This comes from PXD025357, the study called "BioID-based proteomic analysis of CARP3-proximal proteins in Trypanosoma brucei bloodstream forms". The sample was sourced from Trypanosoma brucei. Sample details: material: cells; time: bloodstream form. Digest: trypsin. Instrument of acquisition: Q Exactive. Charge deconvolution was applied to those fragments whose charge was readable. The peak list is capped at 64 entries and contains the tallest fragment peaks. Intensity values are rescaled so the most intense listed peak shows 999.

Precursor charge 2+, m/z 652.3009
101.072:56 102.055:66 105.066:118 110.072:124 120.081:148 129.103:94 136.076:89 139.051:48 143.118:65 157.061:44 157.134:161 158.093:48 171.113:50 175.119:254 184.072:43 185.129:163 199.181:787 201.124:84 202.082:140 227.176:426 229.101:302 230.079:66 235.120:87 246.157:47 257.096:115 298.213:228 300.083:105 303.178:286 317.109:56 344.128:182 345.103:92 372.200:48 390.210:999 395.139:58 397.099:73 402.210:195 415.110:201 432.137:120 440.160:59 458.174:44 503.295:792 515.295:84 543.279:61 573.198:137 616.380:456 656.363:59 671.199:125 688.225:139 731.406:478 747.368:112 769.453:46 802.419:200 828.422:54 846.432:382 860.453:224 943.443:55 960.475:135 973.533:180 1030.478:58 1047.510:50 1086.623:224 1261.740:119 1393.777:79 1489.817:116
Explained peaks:
* 175.119 = y1 +R
* 246.157 = y2 +A
* 303.178 = y3 +G
* 390.210 = y4 +S
* 503.295 = y5 +L
* 616.380 = y6 +L
* 731.406 = y7 +D
* 846.432 = y8 +D
* 960.475 = y9 +N
* 1047.510 = y10 +S
* 257.096 = b2 +C(+39.99)L
* 344.128 = b3 +S
* 458.174 = b4 +N
* 573.198 = b5 +D
* 688.225 = b6 +D
* 158.093 = y1-NH3
* 372.200 = y4-H2O
* 828.422 = y8-H2O
* 943.443 = y9-NH3
* 1030.478 = y10-NH3
* 440.160 = b4-H2O
* 671.199 = b6-NH3
* 229.101 = a2
* 184.072 = int. SN-H2O
* 199.181 = int. LL-CO
* 201.124 = int. LS
* 202.082 = int. SN
* 227.176 = int. LL
* 230.079 = int. ND
* 317.109 = int. SND
* 345.103 = int. NDD
* 432.137 = int. SNDD
Possible sequences: {"C(+39.99)LSNDDLLSGAR": 0.75}
Measured neutral mass: 1302.587 Da